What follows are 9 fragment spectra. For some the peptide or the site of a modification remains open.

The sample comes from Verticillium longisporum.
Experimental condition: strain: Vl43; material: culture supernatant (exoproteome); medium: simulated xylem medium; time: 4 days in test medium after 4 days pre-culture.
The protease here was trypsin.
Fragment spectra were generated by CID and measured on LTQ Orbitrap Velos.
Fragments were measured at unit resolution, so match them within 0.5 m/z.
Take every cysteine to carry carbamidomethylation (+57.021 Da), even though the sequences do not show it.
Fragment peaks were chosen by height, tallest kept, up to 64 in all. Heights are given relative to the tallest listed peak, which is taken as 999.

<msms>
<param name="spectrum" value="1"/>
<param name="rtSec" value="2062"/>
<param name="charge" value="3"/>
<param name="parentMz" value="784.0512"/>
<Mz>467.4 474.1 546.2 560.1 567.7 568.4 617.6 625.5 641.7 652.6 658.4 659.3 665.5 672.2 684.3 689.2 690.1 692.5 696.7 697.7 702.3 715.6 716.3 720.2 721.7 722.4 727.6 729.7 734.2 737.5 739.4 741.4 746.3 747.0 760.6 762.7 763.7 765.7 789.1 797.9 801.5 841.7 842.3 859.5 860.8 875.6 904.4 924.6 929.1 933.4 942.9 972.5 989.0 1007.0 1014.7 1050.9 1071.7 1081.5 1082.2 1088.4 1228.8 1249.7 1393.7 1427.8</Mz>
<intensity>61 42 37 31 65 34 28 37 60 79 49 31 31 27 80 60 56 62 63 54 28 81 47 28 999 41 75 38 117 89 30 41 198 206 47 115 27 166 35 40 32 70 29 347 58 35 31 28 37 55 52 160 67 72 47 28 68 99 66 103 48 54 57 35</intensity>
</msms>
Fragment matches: y3 (467.4) | y4 (568.4) | y6 (859.5) | y7 (972.5) | y8 (1071.7) | y18^2 (1081.5) | y18^3 (721.7) | b14^2 (746.3) | b19^2 (1088.4) | y18-18^3 (715.6) | b14-18^2 (737.5)
Putative peptide: TSPAM(ox)KPGTYTQVLYQTEYR (prob. 0.75); or TSPAMKP(ox)GTYTQVLYQTEYR (prob. 0.20)
The site of the modification is ambiguous.

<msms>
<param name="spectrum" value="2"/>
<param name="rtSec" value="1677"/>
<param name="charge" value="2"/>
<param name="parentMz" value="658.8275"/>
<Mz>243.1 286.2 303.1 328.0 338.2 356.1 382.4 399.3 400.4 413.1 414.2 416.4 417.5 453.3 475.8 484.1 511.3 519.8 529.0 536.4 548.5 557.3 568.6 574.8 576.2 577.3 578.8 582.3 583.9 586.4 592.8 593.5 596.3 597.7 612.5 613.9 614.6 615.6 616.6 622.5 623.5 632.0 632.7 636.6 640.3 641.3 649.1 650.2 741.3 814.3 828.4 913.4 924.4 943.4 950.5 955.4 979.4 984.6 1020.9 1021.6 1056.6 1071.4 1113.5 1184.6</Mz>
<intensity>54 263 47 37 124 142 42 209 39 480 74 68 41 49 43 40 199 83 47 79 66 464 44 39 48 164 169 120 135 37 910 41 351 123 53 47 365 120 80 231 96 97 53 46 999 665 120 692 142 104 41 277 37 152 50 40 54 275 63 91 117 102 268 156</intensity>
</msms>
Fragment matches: y6 (640.3) | y7 (741.3) | y9 (955.4) | y10 (1056.6) | y11^2 (577.3) | b5 (576.2) | b7 (814.3) | b8 (913.4) | b9 (984.6) | b10 (1113.5) | b10^2 (557.3) | b11 (1184.6) | b11^2 (592.8) | y10-18^2 (519.8) | b2-18 (243.1) | precursor-18^2 (650.2)
Putative peptide: YPTTLTHVAEAN (prob. 0.99)
PTMs: none | Intensity explained: 46%

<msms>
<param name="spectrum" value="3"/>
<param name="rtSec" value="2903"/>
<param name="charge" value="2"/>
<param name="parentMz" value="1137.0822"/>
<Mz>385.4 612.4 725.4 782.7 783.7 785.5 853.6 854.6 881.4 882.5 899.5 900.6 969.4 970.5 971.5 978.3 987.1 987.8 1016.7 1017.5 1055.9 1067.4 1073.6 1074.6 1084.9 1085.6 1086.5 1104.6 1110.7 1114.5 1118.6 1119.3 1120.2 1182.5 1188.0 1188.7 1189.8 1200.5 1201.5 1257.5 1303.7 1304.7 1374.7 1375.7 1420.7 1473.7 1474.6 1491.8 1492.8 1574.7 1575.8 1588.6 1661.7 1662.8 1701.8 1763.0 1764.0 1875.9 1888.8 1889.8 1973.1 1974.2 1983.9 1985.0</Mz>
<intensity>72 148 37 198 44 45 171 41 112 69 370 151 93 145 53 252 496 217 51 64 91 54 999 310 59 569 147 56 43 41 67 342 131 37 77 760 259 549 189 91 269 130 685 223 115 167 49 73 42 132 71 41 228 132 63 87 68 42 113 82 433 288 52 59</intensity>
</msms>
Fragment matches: y3 (385.4) | y6 (725.4) | y7 (782.7) | y8 (853.6) | y9 (1016.7) | y10 (1073.6) | y11 (1188.7) | y12 (1303.7) | y13 (1374.7) | y15 (1574.7) | y17 (1763.0) | y18 (1875.9) | y19 (1973.1) | y19^2 (987.1) | y20^2 (1055.9) | b8 (899.5) | b9 (970.5) | b10 (1085.6) | b11 (1200.5) | b12 (1257.5) | b13 (1420.7) | b14 (1491.8) | b18 (1888.8) | y19-18^2 (978.3) | b8-18 (881.4) | b10-18 (1067.4) | b11-18 (1182.5) | b19-18 (1983.9) | y5 or b5 (612.4) | b14-18 or y14 (1473.7) | b16 or y16 (1661.7) | y7+i (783.7) | y8+i (854.6) | b8-18+i (882.5) | b8+i (900.6) | b9+i (971.5) | y10+i (1074.6) | b10+i (1086.5) | y11+i (1189.8) | b11+i (1201.5) | y12+i (1304.7) | y13+i (1375.7) | b14+i (1492.8) | y15+i (1575.8) | y17+i (1764.0) | b18+i (1889.8) | y19+i (1974.2)
Putative peptide: YHPLTSTVADN(deam)GYAGLNIIPR (prob. 0.99)
PTMs: deamidation on N11 | Intensity explained: 86%

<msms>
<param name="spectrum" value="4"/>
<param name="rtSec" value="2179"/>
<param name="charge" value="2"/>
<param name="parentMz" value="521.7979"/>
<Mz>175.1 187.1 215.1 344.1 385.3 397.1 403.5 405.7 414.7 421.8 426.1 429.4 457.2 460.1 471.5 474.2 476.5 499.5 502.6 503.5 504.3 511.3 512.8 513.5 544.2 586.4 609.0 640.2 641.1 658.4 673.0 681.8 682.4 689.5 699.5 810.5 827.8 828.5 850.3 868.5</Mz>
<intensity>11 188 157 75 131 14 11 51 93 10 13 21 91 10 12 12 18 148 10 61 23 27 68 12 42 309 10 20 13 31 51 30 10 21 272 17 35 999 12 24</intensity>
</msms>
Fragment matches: y1 (175.1) | y3 (385.3) | y4 (499.5) | y5 (586.4) | y6 (699.5) | y7 (828.5) | y7^2 (414.7) | b2 (215.1) | b3 (344.1) | b4 (457.2) | b6 (658.4) | b8 (868.5) | b6-18 (640.2) | a2 (187.1) | precursor-18^2 (512.8)
Putative peptide: TIQ(deam)ISNPLR (prob. 0.99)
PTMs: deamidation on Q3 | Intensity explained: 83%

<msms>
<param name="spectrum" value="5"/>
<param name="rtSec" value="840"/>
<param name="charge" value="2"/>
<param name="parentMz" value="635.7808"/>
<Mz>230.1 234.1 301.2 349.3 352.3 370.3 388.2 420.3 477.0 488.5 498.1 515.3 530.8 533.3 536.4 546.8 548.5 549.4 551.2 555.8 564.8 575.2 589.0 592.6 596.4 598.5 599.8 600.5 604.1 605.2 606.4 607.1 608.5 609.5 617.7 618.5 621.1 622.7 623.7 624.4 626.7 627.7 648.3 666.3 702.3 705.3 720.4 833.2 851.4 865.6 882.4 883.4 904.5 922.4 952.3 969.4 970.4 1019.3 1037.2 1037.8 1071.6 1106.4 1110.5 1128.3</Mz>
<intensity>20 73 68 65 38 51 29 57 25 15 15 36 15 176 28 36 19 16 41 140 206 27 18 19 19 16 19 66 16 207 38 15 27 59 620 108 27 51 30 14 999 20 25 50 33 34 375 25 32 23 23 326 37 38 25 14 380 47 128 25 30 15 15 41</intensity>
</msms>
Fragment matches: y2 (234.1) | y3 (349.3) | y4 (420.3) | y6 (605.2) | y7 (720.4) | y8 (883.4) | y9 (970.4) | y10 (1071.6) | y10^2 (536.4) | y11^2 (564.8) | y12^2 (600.5) | b4 (301.2) | b5 (388.2) | b6 (551.2) | b7 (666.3) | b9 (851.4) | b10 (922.4) | b11 (1037.2) | y7-18 (702.3) | y9-18 (952.3) | y11-18^2 (555.8) | b5-18 (370.3) | b6-18 (533.3) | b7-18 (648.3) | b8-18 (705.3) | b9-18 (833.2) | b10-18 (904.5) | b11-18 (1019.3) | precursor-18^2 (626.7) | y6+i (606.4)
Putative peptide: AAGTSYN(deam)GQADSK (prob. 0.98)
PTMs: deamidation on N7 | Intensity explained: 72%

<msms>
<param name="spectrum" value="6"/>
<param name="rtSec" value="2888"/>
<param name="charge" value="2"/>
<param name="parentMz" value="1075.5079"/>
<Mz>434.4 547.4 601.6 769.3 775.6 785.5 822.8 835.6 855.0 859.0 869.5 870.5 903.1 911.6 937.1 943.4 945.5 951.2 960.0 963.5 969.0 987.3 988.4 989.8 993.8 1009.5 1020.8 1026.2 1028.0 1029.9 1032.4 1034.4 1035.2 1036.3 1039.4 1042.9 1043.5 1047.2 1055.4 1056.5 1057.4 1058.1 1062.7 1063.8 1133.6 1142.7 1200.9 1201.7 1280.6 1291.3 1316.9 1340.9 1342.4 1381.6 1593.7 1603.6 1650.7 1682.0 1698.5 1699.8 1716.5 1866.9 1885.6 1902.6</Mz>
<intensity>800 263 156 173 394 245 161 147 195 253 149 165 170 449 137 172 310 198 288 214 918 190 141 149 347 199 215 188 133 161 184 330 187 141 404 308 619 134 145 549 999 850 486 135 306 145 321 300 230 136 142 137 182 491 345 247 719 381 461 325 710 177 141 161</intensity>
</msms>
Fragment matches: y3 (434.4) | y4 (547.4) | y6 (775.6) | y8 (945.5) | y9 (1032.4) | y10 (1133.6) | y11 (1280.6) | y12 (1381.6) | y14 (1593.7) | y15 (1650.7) | y18^2 (969.0) | y19^2 (1026.2) | b8 (769.3) | b16 (1603.6) | b17 (1716.5) | y17-18^2 (903.1) | y18-18^2 (960.0) | y7-18 or b9 (870.5)
Putative peptide: VNNGN(deam)GPDTM(ox)TSGLEVIWTK (prob. 0.50); or VNN(deam)GNGPDTM(ox)TSGLEVIWTK (prob. 0.45)
The site of the modification is ambiguous.

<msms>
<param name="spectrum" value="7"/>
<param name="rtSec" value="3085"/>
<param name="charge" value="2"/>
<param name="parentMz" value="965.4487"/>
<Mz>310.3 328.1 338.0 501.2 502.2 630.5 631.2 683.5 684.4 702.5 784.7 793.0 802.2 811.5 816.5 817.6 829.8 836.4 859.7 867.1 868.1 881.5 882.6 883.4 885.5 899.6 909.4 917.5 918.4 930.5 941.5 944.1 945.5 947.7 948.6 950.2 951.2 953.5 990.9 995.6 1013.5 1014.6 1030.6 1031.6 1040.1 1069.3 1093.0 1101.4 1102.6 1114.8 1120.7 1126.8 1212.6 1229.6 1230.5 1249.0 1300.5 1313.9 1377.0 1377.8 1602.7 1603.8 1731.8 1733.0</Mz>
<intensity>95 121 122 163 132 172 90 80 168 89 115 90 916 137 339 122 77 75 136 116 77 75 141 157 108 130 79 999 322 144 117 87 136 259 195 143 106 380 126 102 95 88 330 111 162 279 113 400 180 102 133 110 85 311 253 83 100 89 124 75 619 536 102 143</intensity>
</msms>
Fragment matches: y2 (338.0) | y3 (501.2) | y4 (630.5) | y5 (816.5) | y6 (917.5) | y7 (1030.6) | y8 (1101.4) | y9 (1229.6) | y12 (1602.7) | y12^2 (802.2) | y13 (1731.8) | b3 (328.1) | b9 (1013.5) | b11 (1300.5) | y9-17 (1212.6) | b3-18 (310.3) | b6-18 (683.5) | b7-18 (811.5) | b8-17 (883.4) | b9-18 (995.6) | y5+i (817.6) | y6+i (918.4) | y7+i (1031.6) | y8+i (1102.6) | y9+i (1230.5) | y12+i (1603.8)
Putative peptide: TPEPEFQAITWEYYR (prob. 0.90)
PTMs: none | Intensity explained: 59%

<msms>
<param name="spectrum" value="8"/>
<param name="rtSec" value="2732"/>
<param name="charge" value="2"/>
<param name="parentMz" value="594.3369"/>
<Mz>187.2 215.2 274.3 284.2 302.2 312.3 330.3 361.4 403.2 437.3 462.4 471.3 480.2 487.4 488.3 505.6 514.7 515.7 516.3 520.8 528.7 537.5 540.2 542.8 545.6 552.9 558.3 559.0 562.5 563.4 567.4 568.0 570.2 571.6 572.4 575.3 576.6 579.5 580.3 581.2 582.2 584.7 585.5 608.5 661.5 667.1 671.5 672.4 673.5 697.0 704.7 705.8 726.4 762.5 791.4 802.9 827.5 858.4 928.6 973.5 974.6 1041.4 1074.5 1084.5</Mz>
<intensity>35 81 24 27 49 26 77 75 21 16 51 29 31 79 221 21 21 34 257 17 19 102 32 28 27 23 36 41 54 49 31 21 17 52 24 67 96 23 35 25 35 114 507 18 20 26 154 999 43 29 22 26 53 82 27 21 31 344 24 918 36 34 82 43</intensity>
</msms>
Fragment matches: y3 (361.4) | y4 (462.4) | y5 (575.3) | y6 (672.4) | y7 (858.4) | y8 (973.5) | y9 (1074.5) | b2 (215.2) | b3 (330.3) | b4 (516.3) | b6 (726.4) | b7 (827.5) | b8 (928.6) | y5-17 (558.3) | b3-18 (312.3) | a2 (187.2) | a3 (302.2) | a4 (488.3) | precursor-18^2 (585.5) | y6+i (673.5) | y8+i (974.6)
Putative peptide: LTN(deam)WPITTLK (prob. 0.99)
PTMs: deamidation on N3 | Intensity explained: 71%

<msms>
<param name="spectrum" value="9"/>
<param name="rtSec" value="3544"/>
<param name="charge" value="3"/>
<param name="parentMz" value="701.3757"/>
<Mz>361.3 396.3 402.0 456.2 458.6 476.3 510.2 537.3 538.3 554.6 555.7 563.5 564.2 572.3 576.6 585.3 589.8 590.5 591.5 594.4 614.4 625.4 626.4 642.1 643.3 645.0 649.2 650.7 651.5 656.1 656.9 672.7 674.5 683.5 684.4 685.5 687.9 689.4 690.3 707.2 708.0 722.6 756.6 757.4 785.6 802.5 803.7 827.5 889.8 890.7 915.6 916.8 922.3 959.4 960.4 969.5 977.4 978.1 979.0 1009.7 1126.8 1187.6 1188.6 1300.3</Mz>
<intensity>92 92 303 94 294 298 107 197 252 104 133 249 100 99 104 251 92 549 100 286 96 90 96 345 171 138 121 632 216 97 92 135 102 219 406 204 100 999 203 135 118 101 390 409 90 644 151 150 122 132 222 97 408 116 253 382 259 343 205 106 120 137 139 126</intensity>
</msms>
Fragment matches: y3 (361.3) | y4 (476.3) | y6 (689.4) | y7 (802.5) | y7^2 (402.0) | y8 (915.6) | y10^2 (563.5) | y14^2 (756.6) | b10 (977.4) | b12 (1187.6) | b12^2 (594.4) | b13^2 (650.7) | b18^2 (922.3) | y5-18 (572.3) | b10-18 (959.4) | b12-18^2 (585.3) | b13-18^2 (642.1) | b19-18^2 (969.5) | y6+i (690.3) | y8+i (916.8)
Putative peptide: SAFGNNSIDAPLLLVNDTIK (prob. 0.90)
PTMs: none | Intensity explained: 47%